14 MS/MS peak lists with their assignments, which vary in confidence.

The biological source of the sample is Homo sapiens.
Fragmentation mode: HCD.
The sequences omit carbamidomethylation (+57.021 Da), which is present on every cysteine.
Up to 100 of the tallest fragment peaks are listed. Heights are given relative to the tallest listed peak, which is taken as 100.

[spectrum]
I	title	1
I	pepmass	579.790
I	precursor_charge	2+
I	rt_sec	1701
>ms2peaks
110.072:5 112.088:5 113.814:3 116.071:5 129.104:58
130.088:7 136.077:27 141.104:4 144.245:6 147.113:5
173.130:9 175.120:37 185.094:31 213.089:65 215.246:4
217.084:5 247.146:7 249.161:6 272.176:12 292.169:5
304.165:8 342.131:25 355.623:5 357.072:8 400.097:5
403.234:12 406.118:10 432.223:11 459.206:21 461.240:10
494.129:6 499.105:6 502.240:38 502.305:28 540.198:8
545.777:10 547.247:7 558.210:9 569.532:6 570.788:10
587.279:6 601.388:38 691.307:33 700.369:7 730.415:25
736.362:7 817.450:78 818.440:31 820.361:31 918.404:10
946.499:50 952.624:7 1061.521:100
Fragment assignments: 175.120 is y1; 304.165 is y2; 403.234 is y3; 502.305 is y4; 730.415 is y6; 817.450 is y7; 946.499 is y8; 1061.521 is y9; 213.089 is b2; 342.131 is b3; 558.210 is b5; 540.198 is b5-H2O; 185.094 is a2; 570.788 is p-H2O++; 217.084 is internal-ES; 112.088 is immonium R-NH3
First choice: PDESEVVVER, 99%
Formula: C48H79N13O20; Calculated mass: 1157.5564 Da

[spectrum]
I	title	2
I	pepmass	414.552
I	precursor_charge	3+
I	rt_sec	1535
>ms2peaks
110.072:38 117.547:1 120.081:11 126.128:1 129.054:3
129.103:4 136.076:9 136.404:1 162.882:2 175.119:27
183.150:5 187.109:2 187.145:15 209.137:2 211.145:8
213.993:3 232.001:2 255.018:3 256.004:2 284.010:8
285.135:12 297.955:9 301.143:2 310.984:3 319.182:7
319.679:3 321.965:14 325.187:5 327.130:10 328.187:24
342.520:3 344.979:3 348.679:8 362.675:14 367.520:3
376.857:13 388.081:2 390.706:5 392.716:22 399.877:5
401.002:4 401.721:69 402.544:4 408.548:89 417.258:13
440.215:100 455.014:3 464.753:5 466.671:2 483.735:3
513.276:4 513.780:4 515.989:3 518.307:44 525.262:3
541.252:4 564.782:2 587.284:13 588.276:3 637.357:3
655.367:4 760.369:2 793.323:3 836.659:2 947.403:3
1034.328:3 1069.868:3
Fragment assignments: 175.119 is y1; 401.721 is y6++; 587.284 is b5; 362.675 is b6++; 392.716 is y6-H2O++; 525.262 is b9-H2O++; 408.548 is p-H2O+++; 285.135 is internal-FH; 110.072 is immonium H; 120.081 is immonium F
First choice: EGRPFHTLQ(deam)R, 70%

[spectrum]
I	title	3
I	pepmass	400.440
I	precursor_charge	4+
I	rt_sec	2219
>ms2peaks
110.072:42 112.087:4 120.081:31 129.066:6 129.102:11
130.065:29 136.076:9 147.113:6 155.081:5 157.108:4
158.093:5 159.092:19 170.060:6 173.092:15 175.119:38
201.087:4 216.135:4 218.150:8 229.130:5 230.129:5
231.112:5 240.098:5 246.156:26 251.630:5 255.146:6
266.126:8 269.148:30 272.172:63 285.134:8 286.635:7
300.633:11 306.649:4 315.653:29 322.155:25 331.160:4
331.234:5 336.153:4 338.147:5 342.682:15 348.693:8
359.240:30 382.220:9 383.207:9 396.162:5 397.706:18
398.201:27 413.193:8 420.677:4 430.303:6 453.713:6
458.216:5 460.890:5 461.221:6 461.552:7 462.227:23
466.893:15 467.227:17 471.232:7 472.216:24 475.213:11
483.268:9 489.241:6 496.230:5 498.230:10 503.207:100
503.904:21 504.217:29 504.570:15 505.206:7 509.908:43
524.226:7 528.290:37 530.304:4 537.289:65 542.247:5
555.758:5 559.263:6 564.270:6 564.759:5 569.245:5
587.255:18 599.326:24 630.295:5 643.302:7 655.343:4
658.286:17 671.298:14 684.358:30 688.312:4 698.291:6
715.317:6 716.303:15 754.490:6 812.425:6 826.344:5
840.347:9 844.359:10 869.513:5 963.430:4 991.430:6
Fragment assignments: 175.119 is y1; 272.172 is y2; 537.289 is y4; 269.148 is y4++; 684.358 is y5; 342.682 is y5++; 471.232 is y7++; 564.270 is y8++; 466.893 is y10+++; 509.908 is y11+++; 201.087 is b2; 472.216 is b4; 157.108 is y1-H2O; 158.093 is y1-NH3; 255.146 is y2-NH3; 382.220 is y3-H2O; 383.207 is y3-NH3; 398.201 is y6-NH3++; 462.227 is y7-H2O++; 555.758 is y8-NH3++; 173.092 is a2; 266.126 is internal-HQ; 285.134 is internal-FH; 413.193 is internal-QFH; 458.216 is internal-RDW; 587.255 is internal-ERDW; 110.072 is immonium H; 112.087 is immonium R-NH3; 120.081 is immonium F; 159.092 is immonium W; 467.227 is y10+++ M+1
First choice: AERDWEQFHQPR, 90%
Formula: C70H99N23O21; Calculated mass: 1597.7386 Da

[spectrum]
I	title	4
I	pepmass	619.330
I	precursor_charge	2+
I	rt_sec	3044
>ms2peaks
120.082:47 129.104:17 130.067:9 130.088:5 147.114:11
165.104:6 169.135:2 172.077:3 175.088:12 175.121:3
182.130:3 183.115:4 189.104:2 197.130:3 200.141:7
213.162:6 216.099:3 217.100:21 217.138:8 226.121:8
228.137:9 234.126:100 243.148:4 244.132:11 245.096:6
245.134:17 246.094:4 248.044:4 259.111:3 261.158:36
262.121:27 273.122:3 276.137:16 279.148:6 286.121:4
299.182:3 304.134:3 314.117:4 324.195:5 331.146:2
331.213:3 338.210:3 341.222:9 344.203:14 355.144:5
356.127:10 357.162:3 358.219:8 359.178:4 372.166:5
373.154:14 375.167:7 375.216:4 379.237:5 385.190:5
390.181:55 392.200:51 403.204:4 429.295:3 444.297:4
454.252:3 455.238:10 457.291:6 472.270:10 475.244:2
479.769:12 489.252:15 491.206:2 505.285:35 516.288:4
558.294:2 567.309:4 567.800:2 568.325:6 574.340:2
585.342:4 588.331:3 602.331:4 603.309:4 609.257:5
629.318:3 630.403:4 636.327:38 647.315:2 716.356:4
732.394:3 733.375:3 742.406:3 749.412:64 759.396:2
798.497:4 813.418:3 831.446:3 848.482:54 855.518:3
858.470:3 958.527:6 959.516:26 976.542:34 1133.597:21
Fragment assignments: 147.114 is y1; 261.158 is y2; 392.200 is y3; 505.285 is y4; 636.327 is y5; 749.412 is y6; 848.482 is y7; 976.542 is y8; 262.121 is b2; 390.181 is b3; 489.252 is b4; 602.331 is b5; 733.375 is b6; 129.104 is y1-H2O; 130.088 is y1-NH3; 243.148 is y2-H2O; 244.132 is y2-NH3; 959.516 is y8-NH3; 245.096 is b2-NH3; 372.166 is b3-H2O; 373.154 is b3-NH3; 716.356 is b6-NH3; 234.126 is a2; 574.340 is a5; 200.141 is internal-QV-CO; 213.162 is internal-VL; 217.138 is internal-LM-CO; 228.137 is internal-QV; 245.134 is internal-LM; 246.094 is internal-MN; 276.137 is internal-FQ; 341.222 is internal-QVL; 344.203 is internal-VLM; 358.219 is internal-LMI; 359.178 is internal-IMN; 457.291 is internal-VLMI; 120.082 is immonium F
First choice: NFQVLMIMNK, 99%
Formula: C55H92N14O14S2; Calculated mass: 1236.6359 Da

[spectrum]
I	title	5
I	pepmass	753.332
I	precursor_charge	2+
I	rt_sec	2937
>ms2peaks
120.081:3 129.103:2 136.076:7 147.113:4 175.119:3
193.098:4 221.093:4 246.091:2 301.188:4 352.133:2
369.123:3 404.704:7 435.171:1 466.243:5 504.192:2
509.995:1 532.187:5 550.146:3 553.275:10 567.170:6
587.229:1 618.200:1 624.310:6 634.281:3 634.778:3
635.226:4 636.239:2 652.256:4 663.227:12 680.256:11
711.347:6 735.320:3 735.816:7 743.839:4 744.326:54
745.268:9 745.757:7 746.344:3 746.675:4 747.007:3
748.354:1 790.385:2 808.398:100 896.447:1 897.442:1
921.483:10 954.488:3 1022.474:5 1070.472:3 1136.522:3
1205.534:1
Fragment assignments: 175.119 is y1; 466.243 is y4; 553.275 is y5; 624.310 is y6; 711.347 is y7; 808.398 is y8; 404.704 is y8++; 921.483 is y9; 790.385 is y8-H2O; 567.170 is b4-H2O; 680.256 is b5-H2O; 744.326 is p-H2O++; 120.081 is immonium F; 136.076 is immonium Y
First choice: YM(ox)NCLPSASGSFR, 99%
Formula: C63H96N18O21S2; Calculated mass: 1504.6439 Da

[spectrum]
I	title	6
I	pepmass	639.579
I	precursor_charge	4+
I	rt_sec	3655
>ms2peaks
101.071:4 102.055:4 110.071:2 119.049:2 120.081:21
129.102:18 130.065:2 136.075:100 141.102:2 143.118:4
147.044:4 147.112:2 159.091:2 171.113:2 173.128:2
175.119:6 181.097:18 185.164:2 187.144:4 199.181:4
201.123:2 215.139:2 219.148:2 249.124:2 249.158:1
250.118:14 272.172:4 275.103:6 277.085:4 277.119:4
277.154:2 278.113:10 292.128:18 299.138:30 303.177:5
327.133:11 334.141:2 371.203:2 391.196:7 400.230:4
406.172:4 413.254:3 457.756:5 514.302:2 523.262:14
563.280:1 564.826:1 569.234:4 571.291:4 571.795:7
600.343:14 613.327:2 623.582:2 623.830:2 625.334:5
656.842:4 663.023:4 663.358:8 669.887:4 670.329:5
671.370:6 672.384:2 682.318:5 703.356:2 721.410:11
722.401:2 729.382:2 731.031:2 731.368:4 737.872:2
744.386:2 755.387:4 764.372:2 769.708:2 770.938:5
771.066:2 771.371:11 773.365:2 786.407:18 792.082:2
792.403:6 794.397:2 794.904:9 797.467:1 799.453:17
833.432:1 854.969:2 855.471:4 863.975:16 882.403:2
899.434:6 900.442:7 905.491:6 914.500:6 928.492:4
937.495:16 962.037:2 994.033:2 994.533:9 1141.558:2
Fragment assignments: 900.442 is y8; 721.410 is y13++; 770.938 is y14++; 514.302 is y14+++; 799.453 is y15++; 863.975 is y16++; 937.495 is y17++; 625.334 is y17+++; 994.033 is y18++; 663.023 is y18+++; 755.387 is y20+++; 292.128 is b2; 406.172 is b3; 569.234 is b4; 682.318 is b5; 764.372 is b13++; 249.124 is y4-NH3++; 613.327 is y11-NH3++; 854.969 is y16-H2O++; 855.471 is y16-NH3++; 905.491 is y17-CH4SO++; 928.492 is y17-H2O++; 962.037 is y18-CH4SO++; 275.103 is b2-NH3; 623.582 is p-CH4SO++++; 391.196 is internal-NYI; 101.071 is immonium Q; 102.055 is immonium E; 136.075 is immonium Y; 623.830 is p-CH4SO++++ M+1; 663.358 is y18+++ M+1
First choice: YQNYIM(ox)EGVKATIKDASLQPRN, 90%
Formula: C111H179N31O36S; Calculated mass: 2554.2850 Da

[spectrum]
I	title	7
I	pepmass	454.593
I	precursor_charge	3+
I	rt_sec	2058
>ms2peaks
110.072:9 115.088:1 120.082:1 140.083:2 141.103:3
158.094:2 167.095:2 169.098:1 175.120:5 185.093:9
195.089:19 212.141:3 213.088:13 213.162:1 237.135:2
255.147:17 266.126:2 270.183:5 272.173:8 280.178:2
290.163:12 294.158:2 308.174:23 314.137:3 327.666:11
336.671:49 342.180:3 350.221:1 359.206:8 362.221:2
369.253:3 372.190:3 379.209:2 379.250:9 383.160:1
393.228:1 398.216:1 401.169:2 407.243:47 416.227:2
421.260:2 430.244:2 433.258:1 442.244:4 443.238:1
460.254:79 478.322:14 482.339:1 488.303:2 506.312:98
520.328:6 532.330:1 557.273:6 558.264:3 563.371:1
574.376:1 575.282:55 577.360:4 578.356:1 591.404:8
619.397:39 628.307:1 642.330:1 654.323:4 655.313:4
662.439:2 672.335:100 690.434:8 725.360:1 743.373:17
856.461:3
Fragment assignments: 175.120 is y1; 272.173 is y2; 359.206 is y3; 460.254 is y4; 575.282 is y5; 672.335 is y6; 336.671 is y6++; 743.373 is y7; 372.190 is y7++; 856.461 is y8; 195.089 is b2; 308.174 is b3; 407.243 is b4; 506.312 is b5; 619.397 is b6; 690.434 is b7; 158.094 is y1-NH3; 255.147 is y2-NH3; 342.180 is y3-NH3; 442.244 is y4-H2O; 557.273 is y5-H2O; 654.323 is y6-H2O; 655.313 is y6-NH3; 327.666 is y6-H2O++; 725.360 is y7-H2O; 290.163 is b3-H2O; 488.303 is b5-H2O; 167.095 is a2; 280.178 is a3; 379.250 is a4; 591.404 is a6; 662.439 is a7; 141.103 is internal-AP-CO; 169.098 is internal-AP; 185.093 is internal-SP; 213.088 is internal-PD; 213.162 is internal-LV; 270.183 is internal-GLV; 314.137 is internal-PDT; 369.253 is internal-GLVV; 401.169 is internal-PDTS; 110.072 is immonium H
First choice: HGLVVIAPDTSPR, 99%
Formula: C60H100N18O18; Calculated mass: 1360.7463 Da

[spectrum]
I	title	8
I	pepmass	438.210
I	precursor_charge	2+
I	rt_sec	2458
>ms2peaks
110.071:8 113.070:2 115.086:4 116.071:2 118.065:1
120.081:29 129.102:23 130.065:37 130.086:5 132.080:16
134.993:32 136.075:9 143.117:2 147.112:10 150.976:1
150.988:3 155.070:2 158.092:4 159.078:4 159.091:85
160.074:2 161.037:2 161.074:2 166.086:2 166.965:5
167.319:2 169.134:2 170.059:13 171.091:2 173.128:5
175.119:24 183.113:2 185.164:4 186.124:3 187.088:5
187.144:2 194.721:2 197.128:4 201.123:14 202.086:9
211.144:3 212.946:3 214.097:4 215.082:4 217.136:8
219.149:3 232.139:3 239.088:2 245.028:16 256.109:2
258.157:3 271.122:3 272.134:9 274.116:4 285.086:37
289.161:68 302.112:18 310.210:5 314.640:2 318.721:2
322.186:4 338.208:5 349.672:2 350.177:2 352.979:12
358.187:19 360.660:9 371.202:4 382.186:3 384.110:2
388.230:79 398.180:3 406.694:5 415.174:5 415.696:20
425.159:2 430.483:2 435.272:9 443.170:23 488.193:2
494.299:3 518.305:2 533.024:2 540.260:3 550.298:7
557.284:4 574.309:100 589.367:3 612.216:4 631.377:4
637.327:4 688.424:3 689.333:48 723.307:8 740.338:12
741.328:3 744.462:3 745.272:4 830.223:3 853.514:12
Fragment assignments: 175.119 is y1; 232.139 is y2; 289.161 is y3; 388.230 is y4; 574.309 is y5; 689.333 is y6; 302.112 is b2; 488.193 is b3; 158.092 is y1-NH3; 272.134 is y3-NH3; 371.202 is y4-NH3; 557.284 is y5-NH3; 274.116 is a2; 159.091 is immonium W
First choice: WDWVGGR, 99%
Formula: C41H54N12O10; Calculated mass: 874.4086 Da

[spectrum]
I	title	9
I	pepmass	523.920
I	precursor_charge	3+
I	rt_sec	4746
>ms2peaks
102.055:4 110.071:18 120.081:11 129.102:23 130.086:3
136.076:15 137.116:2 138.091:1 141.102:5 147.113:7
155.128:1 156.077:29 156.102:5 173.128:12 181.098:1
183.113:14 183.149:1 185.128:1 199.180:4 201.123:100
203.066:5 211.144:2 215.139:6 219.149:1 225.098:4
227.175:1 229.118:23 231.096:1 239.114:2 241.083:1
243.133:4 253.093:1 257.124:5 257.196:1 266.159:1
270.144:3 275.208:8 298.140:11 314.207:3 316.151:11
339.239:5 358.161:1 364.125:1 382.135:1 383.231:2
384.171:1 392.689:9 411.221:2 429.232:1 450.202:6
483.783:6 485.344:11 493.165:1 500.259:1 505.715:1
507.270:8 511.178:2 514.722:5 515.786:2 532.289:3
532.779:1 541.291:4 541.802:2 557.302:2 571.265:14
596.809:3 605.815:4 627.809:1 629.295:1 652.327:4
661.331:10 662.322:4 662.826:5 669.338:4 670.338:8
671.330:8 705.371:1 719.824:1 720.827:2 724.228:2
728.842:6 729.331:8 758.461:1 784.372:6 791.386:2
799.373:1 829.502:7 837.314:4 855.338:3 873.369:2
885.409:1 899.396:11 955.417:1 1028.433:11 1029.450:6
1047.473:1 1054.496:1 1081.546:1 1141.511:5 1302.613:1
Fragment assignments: 156.077 is y1; 257.124 is y2; 669.338 is y5; 784.372 is y6; 392.689 is y6++; 899.396 is y7; 450.202 is y7++; 1028.433 is y8; 514.722 is y8++; 1141.511 is y9; 571.265 is y9++; 627.809 is y10++; 671.330 is y11++; 728.842 is y12++; 229.118 is b2; 316.151 is b3; 429.232 is b4; 239.114 is y2-H2O; 652.327 is y5-NH3; 384.171 is y6-NH3++; 505.715 is y8-H2O++; 662.322 is y11-H2O++; 719.824 is y12-H2O++; 298.140 is b3-H2O; 411.221 is b4-H2O; 201.123 is a2; 199.180 is internal-LL-CO; 203.066 is internal-DS; 215.139 is internal-LE-CO; 227.175 is internal-LL; 243.133 is internal-LE; 314.207 is internal-SLL; 358.161 is internal-LEN(deam); 102.055 is immonium E; 110.071 is immonium H; 662.826 is y11-H2O++ M+1
First choice: IDSLLEN(deam)DRQQTH, 99%
Formula: C64H104N20O26; Calculated mass: 1568.7431 Da

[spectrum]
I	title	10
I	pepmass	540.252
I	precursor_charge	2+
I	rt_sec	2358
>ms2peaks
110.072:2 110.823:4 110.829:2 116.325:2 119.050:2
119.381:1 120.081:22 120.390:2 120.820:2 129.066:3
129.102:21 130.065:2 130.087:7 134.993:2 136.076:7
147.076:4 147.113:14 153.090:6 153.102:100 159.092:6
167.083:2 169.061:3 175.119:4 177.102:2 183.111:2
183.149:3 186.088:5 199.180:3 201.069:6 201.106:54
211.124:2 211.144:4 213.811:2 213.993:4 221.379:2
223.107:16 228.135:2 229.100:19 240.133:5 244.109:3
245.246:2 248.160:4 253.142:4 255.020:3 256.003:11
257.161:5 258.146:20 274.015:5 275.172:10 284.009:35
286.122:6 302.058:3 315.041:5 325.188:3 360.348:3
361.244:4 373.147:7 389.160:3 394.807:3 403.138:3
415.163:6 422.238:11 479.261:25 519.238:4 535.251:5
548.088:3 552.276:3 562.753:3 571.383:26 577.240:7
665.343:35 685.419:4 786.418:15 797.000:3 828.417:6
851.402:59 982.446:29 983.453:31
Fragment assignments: 147.113 is y1; 275.172 is y2; 422.238 is y3; 479.261 is y4; 240.133 is y4++; 665.343 is y5; 851.402 is y7; 982.446 is y8; 229.100 is b2; 286.122 is b3; 415.163 is b4; 129.102 is y1-H2O; 130.087 is y1-NH3; 257.161 is y2-H2O; 258.146 is y2-NH3; 201.106 is a2; 244.109 is internal-WG; 519.238 is internal-WGFQ; 120.081 is immonium F; 159.092 is immonium W; 983.453 is y8 M+1
First choice: PMGEWGFQK, 99%
Formula: C50H70N12O13S; Calculated mass: 1078.4906 Da

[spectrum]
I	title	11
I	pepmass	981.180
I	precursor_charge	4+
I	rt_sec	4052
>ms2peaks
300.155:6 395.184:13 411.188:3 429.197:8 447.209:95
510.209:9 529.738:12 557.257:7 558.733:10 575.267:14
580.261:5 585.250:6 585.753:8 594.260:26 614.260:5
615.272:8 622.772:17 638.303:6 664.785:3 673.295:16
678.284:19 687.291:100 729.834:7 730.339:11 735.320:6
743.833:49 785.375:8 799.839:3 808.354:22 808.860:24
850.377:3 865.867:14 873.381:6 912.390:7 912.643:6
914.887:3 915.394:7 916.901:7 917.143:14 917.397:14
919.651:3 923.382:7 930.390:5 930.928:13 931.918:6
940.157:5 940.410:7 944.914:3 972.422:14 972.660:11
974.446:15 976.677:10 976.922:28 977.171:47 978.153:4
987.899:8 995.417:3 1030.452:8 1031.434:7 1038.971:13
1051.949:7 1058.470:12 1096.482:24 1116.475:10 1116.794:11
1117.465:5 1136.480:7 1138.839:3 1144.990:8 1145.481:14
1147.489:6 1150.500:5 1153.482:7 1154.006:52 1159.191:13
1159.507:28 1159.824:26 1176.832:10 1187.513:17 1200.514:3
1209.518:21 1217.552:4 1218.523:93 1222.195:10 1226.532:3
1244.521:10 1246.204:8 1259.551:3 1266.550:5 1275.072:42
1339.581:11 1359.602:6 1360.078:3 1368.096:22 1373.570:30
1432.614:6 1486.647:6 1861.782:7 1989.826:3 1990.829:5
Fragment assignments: 447.209 is y4; 575.267 is y5; 930.928 is y16++; 974.446 is y17++; 1038.971 is y18++; 1096.482 is y19++; 1154.006 is y20++; 1218.523 is y21++; 1275.072 is y22++; 850.377 is y22+++; 1339.581 is y23++; 1368.096 is y24++; 912.390 is y24+++; 1432.614 is y25++; 1222.195 is y32+++; 916.901 is y32++++; 395.184 is b3; 510.209 is b4; 638.303 is b5; 785.375 is b6; 1058.470 is b9; 529.738 is b9++; 1187.513 is b10; 594.260 is b10++; 1244.521 is b11; 622.772 is b11++; 1373.570 is b12; 687.291 is b12++; 1486.647 is b13; 743.833 is b13++; 808.354 is b14++; 865.867 is b15++; 923.382 is b16++; 987.899 is b17++; 1116.475 is b29+++; 429.197 is y4-H2O; 557.257 is y5-H2O; 1030.452 is y18-NH3++; 1144.990 is y20-H2O++; 1145.481 is y20-NH3++; 1209.518 is y21-H2O++; 1266.550 is y22-NH3++; 585.250 is b10-H2O++; 1226.532 is b11-H2O; 614.260 is b11-NH3++; 678.284 is b12-H2O++; 735.320 is b13-NH3++; 799.839 is b14-NH3++; 976.677 is p-H2O++++; 976.922 is p-NH3++++; 300.155 is internal-GEI; 585.753 is b10-H2O++ M+1; 808.860 is b14++ M+1; 977.171 is p-NH3++++ M+1
First choice: WAHDKFSGEEGEIEDDESGTENREEKDNIQPTTE, 98%
Formula: C162H241N45O69; Calculated mass: 3920.6733 Da

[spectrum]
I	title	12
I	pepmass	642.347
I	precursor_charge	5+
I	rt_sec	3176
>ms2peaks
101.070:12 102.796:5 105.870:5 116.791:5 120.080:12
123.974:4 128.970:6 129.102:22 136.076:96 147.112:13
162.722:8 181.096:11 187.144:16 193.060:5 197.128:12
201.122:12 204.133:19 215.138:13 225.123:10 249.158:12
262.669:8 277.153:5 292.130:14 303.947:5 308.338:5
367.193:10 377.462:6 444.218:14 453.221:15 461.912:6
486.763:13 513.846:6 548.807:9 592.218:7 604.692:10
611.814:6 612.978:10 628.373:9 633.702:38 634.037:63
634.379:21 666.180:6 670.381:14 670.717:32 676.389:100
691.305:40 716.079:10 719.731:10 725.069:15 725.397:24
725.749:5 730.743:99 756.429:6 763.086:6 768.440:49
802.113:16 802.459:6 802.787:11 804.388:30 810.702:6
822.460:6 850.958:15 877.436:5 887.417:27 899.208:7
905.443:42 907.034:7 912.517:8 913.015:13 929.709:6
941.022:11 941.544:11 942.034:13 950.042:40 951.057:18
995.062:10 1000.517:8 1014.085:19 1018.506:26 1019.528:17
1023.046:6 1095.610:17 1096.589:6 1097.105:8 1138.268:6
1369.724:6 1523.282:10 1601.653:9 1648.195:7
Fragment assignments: 147.112 is y1; 204.133 is y2; 367.193 is y3; 604.692 is y16+++; 950.042 is y17++; 633.702 is y17+++; 1014.085 is y18++; 676.389 is y18+++; 1095.610 is y19++; 730.743 is y19+++; 768.440 is y20+++; 802.113 is y21+++; 691.305 is b6; 804.388 is b7; 905.443 is b8; 453.221 is b8++; 1018.506 is b9; 129.102 is y1-H2O; 941.544 is y17-NH3++; 887.417 is b8-H2O; 444.218 is b8-H2O++; 1000.517 is b9-H2O; 877.436 is a8; 187.144 is internal-LT-CO; 197.128 is internal-LT-H2O; 215.138 is internal-LT; 249.158 is internal-LY-CO; 277.153 is internal-LY; 292.130 is internal-YQ; 101.070 is immonium Q; 120.080 is immonium F; 136.076 is immonium Y; 634.037 is y17+++ M+1
First choice: KFQDGDLTLYQSNTILRHLGRTLGLYGK, 90%
Formula: C144H231N41O42; Calculated mass: 3206.7200 Da

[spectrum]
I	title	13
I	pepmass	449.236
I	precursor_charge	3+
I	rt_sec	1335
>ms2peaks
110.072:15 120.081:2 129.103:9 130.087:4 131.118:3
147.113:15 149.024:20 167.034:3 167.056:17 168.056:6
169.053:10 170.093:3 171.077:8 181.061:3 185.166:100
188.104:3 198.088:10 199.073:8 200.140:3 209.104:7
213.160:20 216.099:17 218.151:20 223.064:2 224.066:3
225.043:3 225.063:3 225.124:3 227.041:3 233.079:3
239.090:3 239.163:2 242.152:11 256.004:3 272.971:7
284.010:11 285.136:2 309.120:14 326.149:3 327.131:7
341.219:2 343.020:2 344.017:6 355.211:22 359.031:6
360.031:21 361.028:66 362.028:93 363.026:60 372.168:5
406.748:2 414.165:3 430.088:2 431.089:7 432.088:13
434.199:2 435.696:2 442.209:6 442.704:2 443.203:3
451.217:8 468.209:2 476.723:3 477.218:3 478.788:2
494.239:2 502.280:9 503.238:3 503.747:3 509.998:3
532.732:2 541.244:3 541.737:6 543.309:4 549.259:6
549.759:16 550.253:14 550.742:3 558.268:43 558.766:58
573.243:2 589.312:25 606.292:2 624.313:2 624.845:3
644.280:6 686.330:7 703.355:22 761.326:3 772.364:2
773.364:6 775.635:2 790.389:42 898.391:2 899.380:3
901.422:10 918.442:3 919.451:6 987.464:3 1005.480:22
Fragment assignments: 147.113 is y1; 218.151 is y2; 355.211 is y3; 502.280 is y4; 589.312 is y5; 703.355 is y6; 790.389 is y7; 918.442 is y8; 1005.480 is y9; 503.238 is y9++; 213.160 is b2; 341.219 is b3; 129.103 is y1-H2O; 130.087 is y1-NH3; 200.140 is y2-H2O; 686.330 is y6-NH3; 773.364 is y7-NH3; 901.422 is y8-NH3; 451.217 is y8-NH3++; 987.464 is y9-H2O; 494.239 is y9-H2O++; 558.268 is y10-H2O++; 558.766 is y10-NH3++; 185.166 is a2; 188.104 is internal-QS-CO; 198.088 is internal-QS-H2O; 209.104 is internal-HA; 216.099 is internal-QS; 242.152 is internal-IQ; 285.136 is internal-FH; 372.168 is internal-SFH; 443.203 is internal-SFHA; 110.072 is immonium H; 120.081 is immonium F
First choice: VIQSQSNSFHAK, 99%
Formula: C58H92N18O19; Calculated mass: 1344.6786 Da

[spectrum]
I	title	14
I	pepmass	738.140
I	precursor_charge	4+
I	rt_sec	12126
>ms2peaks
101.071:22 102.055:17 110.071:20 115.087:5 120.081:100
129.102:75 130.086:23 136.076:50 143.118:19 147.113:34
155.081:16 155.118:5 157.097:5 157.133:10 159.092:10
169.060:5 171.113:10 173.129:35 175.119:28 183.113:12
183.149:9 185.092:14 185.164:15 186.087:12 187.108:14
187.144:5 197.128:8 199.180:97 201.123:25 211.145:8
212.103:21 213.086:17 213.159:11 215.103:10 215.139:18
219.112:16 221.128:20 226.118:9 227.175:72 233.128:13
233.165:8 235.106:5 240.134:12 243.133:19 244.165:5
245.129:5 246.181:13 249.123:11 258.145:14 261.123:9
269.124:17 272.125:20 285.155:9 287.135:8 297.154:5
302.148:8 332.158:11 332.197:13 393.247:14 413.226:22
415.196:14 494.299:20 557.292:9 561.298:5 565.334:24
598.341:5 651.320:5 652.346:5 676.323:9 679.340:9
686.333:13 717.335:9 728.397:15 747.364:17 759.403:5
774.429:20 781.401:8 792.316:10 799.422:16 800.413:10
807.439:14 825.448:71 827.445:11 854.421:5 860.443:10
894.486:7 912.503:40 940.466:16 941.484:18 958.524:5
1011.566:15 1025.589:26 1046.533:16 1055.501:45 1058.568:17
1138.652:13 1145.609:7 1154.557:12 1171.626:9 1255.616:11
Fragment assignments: 147.113 is y1; 246.181 is y2; 393.247 is y3; 197.128 is y3++; 494.299 is y4; 565.334 is y5; 728.397 is y6; 825.448 is y7; 413.226 is y7++; 940.466 is y8; 1055.501 is y9; 1154.557 is y10; 1255.616 is y11; 227.175 is b2; 598.341 is b5; 912.503 is b8; 1025.589 is b9; 1138.652 is b10; 129.102 is y1-H2O; 130.086 is y1-NH3; 807.439 is y7-H2O; 894.486 is b8-H2O; 774.429 is b15-H2O++; 199.180 is a2; 157.097 is internal-VG; 173.129 is internal-TV-CO; 183.113 is internal-TV-H2O; 185.092 is internal-DP-CO; 185.164 is internal-LV-CO; 187.108 is internal-DV-CO; 201.123 is internal-TV; 213.086 is internal-DP; 213.159 is internal-LV; 215.103 is internal-DV; 215.139 is internal-LE-CO; 221.128 is internal-TF-CO; 233.128 is internal-PY-CO; 235.106 is internal-YA; 240.134 is internal-KE-H2O; 243.133 is internal-LE; 249.123 is internal-TF; 258.145 is internal-KE; 261.123 is internal-PY; 272.125 is internal-VGD; 332.158 is internal-PYA; 679.340 is internal-PYATFV; 102.055 is immonium E; 120.081 is immonium F; 136.076 is immonium Y
First choice: IILEEGKEILVGDVGQ(deam)TVDDPYATFVK, 65%; else IILEEGKEILVGDVGQTVDDPYATFVK isolated at M+1, 30%
The 1 Da shift has two readings: isotope or deamidation.